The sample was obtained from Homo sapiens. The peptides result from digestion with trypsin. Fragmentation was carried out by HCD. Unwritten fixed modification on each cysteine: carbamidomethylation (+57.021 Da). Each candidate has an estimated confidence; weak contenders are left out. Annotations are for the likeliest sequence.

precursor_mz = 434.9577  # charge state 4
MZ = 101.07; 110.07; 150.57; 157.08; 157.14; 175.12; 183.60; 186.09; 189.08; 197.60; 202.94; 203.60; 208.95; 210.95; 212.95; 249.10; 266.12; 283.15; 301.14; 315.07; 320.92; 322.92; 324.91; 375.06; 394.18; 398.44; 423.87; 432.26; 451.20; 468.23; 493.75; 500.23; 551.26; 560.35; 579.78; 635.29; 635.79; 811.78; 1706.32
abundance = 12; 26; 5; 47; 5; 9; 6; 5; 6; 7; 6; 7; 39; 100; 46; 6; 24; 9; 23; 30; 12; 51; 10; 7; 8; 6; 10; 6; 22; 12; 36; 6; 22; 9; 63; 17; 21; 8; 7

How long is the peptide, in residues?
Residues: 15.

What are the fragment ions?
175.12 → y1 +R
432.26 → y3 +KE
560.35 → y4 +K
493.75 → y8++
551.26 → y9++ +D
579.78 → y10++ +G
266.12 → b2 +HQ
394.18 → b3 +Q
197.60 → b3++
451.20 → b4 +G
635.29 → y11-NH3++
249.10 → b2-NH3
189.08 → b3-NH3++
101.07 → Q immonium
110.07 → H immonium

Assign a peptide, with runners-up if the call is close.
1. HQQGQGDDSSHKKER: 0.99

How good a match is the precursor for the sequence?
Computed m/z 434.9569, giving +1.8 ppm error.

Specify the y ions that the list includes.
y1, y3, y4, y8, y9 and y10.

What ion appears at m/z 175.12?
What appears at m/z 175.12 is y1, namely the last residue (R), charge 1+.

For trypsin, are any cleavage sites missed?
It contains 2, located after K12 and K13.